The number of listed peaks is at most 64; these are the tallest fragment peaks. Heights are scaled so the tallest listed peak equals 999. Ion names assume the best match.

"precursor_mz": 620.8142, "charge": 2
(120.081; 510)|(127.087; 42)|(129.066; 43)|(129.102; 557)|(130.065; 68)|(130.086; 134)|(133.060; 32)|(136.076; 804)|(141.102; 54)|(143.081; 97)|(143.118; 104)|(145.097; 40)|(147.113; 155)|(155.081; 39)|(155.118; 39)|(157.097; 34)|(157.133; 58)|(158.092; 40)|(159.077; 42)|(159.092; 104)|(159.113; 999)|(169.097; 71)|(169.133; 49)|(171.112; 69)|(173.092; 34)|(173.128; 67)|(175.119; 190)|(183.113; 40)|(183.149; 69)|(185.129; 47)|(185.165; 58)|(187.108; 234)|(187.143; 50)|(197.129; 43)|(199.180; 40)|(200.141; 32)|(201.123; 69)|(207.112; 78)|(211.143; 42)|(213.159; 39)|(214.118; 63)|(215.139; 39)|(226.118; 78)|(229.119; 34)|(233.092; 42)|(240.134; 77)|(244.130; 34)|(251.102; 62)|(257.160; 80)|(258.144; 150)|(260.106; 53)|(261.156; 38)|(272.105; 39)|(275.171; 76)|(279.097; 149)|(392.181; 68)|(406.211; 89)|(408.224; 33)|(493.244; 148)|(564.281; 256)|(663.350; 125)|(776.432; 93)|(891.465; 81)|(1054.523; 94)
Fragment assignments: 159.11 = a2+ | 136.08 = Y immonium | 129.10 = y1-H2O+ | 564.28 = y5+ | 187.11 = b2+ | 147.11 = y1+ | 258.14 = y2-NH3+ | 279.10 = internal-YD | 493.24 = y4+ | 130.09 = y1-NH3+ | 663.35 = y6+ | 143.12 = internal-VA-CO | 1054.52 = y9+ | 776.43 = y7+ | 406.21 = y3+ | 891.47 = y8+ | 257.16 = y2-H2O+ | 275.17 = y2+ | 169.10 = b2-H2O+ | 171.11 = internal-VA | 201.12 = internal-DL-CO | 392.18 = internal-YDL | 251.10 = internal-YD-CO | 185.17 = internal-LV-CO | 260.11 = internal-MQ | 159.08 = internal-AS | 213.16 = internal-LV | 229.12 = internal-DL
Top candidate: SVYDLVASMQK
Reliability: 99%
Formula: C54H89N13O18S
Calculated mass: 1239.6169 Da
Precursor mass error: -2.5 ppm
Matched intensity: 67%
Bonds covered: 9 of 10
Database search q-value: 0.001
Precursor neutral mass: 1239.614 Da
Order not fixed by the main ion series: S1-V2

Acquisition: Sample conditions: organism: polyphosphate accumulating organism enrichment (Ca. Accumulibacter, Dechloromonas); material: extracellular polymeric substances of enrichment biomass; treatment: 13C-acetate labelling; medium: mineral medium with acetate and yeast extract; setting: anaerobic-aerobic sequencing batch reactor, end of aerobic phase; extract: alkaline EPS extraction (0.1 M NaOH, 80 °C). Proteins were digested with trypsin. Setup: Q Exactive, HCD.